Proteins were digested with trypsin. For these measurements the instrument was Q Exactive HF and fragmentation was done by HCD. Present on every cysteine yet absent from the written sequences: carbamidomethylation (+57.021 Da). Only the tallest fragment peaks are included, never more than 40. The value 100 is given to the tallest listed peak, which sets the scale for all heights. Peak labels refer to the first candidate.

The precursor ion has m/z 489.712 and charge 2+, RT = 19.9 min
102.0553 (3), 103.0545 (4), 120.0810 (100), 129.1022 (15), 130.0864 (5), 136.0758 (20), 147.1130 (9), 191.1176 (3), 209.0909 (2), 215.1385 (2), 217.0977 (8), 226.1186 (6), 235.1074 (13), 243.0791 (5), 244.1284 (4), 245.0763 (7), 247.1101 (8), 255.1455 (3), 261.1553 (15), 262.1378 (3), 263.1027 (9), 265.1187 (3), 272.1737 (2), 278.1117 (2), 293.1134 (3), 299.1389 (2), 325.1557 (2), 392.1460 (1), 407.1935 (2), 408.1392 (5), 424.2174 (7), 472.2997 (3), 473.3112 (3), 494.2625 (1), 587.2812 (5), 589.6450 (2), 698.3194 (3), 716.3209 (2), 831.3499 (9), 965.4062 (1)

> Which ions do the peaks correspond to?
| m/z | ion |
|---|---|
| 147.11 | y(1)+ |
| 261.16 | y(2)+ |
| 424.22 | y(3)+ |
| 587.28 | y(4)+ |
| 716.32 | y(5)+ |
| 831.35 | y(6)+ |
| 263.10 | b(2)+ |
| 392.15 | b(3)+ |
| 129.10 | y(1)-H2O+ |
| 130.09 | y(1)-NH3+ |
| 244.13 | y(2)-NH3+ |
| 407.19 | y(3)-NH3+ |
| 698.32 | y(5)-H2O+ |
| 235.11 | a(2)+ |
| 245.08 | DE internal |
| 265.12 | EY-CO internal |
| 278.11 | YN internal |
| 293.11 | EY internal |
| 408.14 | DEY internal |
| 102.06 | imm. E |
| 120.08 | imm. F |
| 136.08 | imm. Y |

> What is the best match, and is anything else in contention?
#1 FDEYYNK (very high)

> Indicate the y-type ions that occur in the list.
y1, y2, y3, y4, y5 and y6.

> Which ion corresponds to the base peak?
The peak at m/z 120.0810 is the ion imm. F, which here means the immonium ion of phenylalanine.